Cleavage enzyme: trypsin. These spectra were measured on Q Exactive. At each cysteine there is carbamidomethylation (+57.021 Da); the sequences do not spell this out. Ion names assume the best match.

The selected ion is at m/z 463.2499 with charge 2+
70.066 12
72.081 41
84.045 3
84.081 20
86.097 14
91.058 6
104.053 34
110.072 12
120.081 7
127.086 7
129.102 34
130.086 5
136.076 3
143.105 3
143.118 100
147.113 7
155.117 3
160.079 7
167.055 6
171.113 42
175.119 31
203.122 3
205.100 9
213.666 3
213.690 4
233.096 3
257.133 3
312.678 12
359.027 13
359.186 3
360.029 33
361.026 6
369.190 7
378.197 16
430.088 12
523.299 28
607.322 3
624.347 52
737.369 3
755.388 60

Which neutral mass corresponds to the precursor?
924.485 Da, where the mass equals 2 times (m/z − 1.00728).

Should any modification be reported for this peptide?
None.

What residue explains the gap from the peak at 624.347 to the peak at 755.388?
The interval measures 131.041 and matches methionine (M), residue mass 131.040.

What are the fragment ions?
175.119 → y1
523.299 → y4
624.347 → y5
312.678 → y5^2
755.388 → y6
378.197 → y6^2
171.113 → b2
607.322 → y5-17
369.190 → y6-18^2
143.118 → a2
205.100 → MT-28 internal
233.096 → MT internal
72.081 → immonium V
84.081 → immonium K-17
104.053 → immonium M
136.076 → immonium Y

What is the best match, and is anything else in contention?
AVMTGYKR 99%

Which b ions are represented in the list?
b2.

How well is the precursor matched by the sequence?
The error is +0.1 ppm, given a calculated m/z of 463.2498.

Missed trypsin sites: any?
Cleavage did not occur after K7; the total is 1.

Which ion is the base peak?
Peak at m/z 143.118, assigned a2: the first 2 residues (AV), charge 1+, minus CO.